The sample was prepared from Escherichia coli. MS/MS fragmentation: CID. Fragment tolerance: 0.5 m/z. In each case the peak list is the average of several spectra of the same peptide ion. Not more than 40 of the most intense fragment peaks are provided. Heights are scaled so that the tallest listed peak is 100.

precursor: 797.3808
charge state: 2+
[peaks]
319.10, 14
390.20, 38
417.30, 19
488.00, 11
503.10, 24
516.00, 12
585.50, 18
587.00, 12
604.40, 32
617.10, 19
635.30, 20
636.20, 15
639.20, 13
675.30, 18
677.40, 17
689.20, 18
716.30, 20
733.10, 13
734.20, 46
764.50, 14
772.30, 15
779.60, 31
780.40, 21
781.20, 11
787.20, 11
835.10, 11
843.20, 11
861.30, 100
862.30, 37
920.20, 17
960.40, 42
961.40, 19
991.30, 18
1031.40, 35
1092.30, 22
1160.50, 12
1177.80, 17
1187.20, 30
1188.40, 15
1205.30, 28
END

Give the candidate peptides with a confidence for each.
1. AESFQAVADATLAYH (very strong)

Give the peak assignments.
319.10,y2
390.20,y3
503.10,y4
604.40,y5
617.10,b6-NH3
675.30,y6
716.30,b7-NH3
772.30,y7-H2O
787.20,b8-NH3
861.30,y8
862.30,y8 iso1
960.40,y9
961.40,y9 iso1
1031.40,y10

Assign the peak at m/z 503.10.
Peak at m/z 503.10, assigned y4: the last 4 residues (LAYH), charge 1+.

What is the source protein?
ADP-L-glycero-D-manno-heptose-6-epimerase (hldD, P67910), residues 240 to 254.

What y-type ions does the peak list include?
y2, y3, y4, y5, y6, y8, y9 and y10.